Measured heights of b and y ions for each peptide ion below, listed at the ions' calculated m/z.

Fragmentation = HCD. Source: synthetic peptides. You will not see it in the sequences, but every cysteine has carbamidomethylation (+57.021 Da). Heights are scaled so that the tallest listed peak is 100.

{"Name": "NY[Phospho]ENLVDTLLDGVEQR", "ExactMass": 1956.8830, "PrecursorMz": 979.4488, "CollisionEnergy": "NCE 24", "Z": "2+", "peaks": [[175.119,13,"y1"],[303.178,11,"y2"],[358.080,62,"b2"],[432.220,65,"y3"],[487.122,39,"b3"],[588.310,68,"y5"],[601.165,32,"b4"],[703.337,54,"y6"],[714.249,86,"b5"],[813.318,43,"b6"],[816.421,49,"y7"],[929.505,35,"y8"],[1030.553,26,"y9"],[1145.580,100,"y10"],[1244.648,38,"y11"]]}

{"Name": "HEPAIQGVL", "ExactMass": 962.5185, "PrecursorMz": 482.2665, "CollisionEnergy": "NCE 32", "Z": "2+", "peaks": [[132.102,22,"y1"],[231.170,6,"y2"],[267.109,36,"b2"],[274.645,11,"b5²⁺"],[338.674,22,"b6²⁺"],[367.185,23,"b7²⁺"],[435.199,53,"b4"],[548.283,58,"b5"],[676.341,18,"b6"],[733.363,100,"b7"],[832.431,8,"b8"]]}

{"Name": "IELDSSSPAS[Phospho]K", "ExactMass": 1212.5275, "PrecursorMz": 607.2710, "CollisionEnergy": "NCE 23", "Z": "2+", "peaks": [[243.134,100,"b2"],[314.111,3,"y2"],[356.218,12,"b3"],[471.245,14,"b4"],[482.201,12,"y4"],[486.208,8,"y9²⁺"],[550.729,5,"y10²⁺"],[558.277,89,"b5"],[569.233,11,"y5"],[645.309,9,"b6"],[656.265,7,"y6"],[732.341,2,"b7"],[743.297,18,"y7"],[858.324,29,"y8"],[971.408,76,"y9"],[1100.451,9,"y10"]]}

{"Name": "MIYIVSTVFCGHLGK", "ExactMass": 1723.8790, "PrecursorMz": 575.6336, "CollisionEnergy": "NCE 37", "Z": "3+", "peaks": [[147.113,14,"y1"],[204.134,23,"y2"],[245.132,65,"b2"],[317.218,20,"y3"],[408.195,33,"b3"],[409.703,12,"y7²⁺"],[454.277,25,"y4"],[459.237,7,"y8²⁺"],[511.299,33,"y5"],[521.279,10,"b4"],[553.277,6,"y10²⁺"],[620.348,4,"b5"],[671.329,59,"y6"],[818.398,100,"y7"],[917.466,38,"y8"],[1018.514,20,"y9"],[1105.546,63,"y10"],[1204.614,42,"y11"],[1317.698,4,"y12"]]}

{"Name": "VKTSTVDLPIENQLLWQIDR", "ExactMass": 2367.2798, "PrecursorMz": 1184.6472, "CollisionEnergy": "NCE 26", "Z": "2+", "peaks": [[175.119,22,"y1"],[228.171,5,"b2"],[290.146,8,"y2"],[329.218,2,"b3"],[403.230,12,"y3"],[517.298,11,"b5"],[531.289,27,"y4"],[616.366,26,"b6"],[713.383,8,"b13²⁺"],[717.368,33,"y5"],[731.393,67,"b7"],[826.467,25,"b15²⁺"],[830.452,16,"y6"],[844.477,100,"b8"],[943.536,4,"y7"],[1054.614,9,"b10"],[1071.066,3,"y18²⁺"],[1071.595,11,"y8"],[1135.113,7,"y19²⁺"],[1314.680,9,"y10"],[1524.817,80,"y12"],[1538.842,4,"b14"],[1637.901,16,"y13"],[1651.927,4,"b15"],[1752.928,5,"y14"],[1851.996,3,"y15"]]}

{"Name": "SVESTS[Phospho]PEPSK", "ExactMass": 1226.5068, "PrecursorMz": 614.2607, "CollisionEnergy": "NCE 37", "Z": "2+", "peaks": [[147.113,19,"y1"],[187.108,59,"b2"],[234.145,11,"y2"],[316.150,8,"b3"],[331.198,100,"y3"],[460.240,4,"y4"],[557.293,58,"y5"],[724.291,3,"y6"],[912.371,16,"y8"],[1041.414,7,"y9"]]}

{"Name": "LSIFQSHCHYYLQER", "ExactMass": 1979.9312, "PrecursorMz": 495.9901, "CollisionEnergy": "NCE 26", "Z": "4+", "peaks": [[175.119,7,"y1"],[201.123,31,"b2"],[432.220,11,"y3"],[436.219,4,"y6²⁺"],[504.749,1,"y7²⁺"],[507.561,1,"y11³⁺"],[545.304,18,"y4"],[555.761,3,"b9²⁺"],[556.584,52,"y12³⁺"],[584.764,7,"y8²⁺"],[594.279,48,"y13³⁺"],[623.290,83,"y14³⁺"],[653.293,9,"y9²⁺"],[696.809,39,"y10²⁺"],[708.367,23,"y5"],[718.824,2,"b11²⁺"],[760.839,28,"y11²⁺"],[834.373,100,"y12²⁺"],[871.431,11,"y6"],[1008.490,3,"y7"],[1168.520,2,"y8"]]}

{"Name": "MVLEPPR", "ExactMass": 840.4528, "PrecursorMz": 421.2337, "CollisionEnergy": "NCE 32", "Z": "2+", "peaks": [[175.119,18,"y1"],[231.116,28,"b2"],[272.172,4,"y2"],[344.200,3,"b3"],[369.224,100,"y3"],[498.267,19,"y4"],[611.351,89,"y5"],[710.420,19,"y6"]]}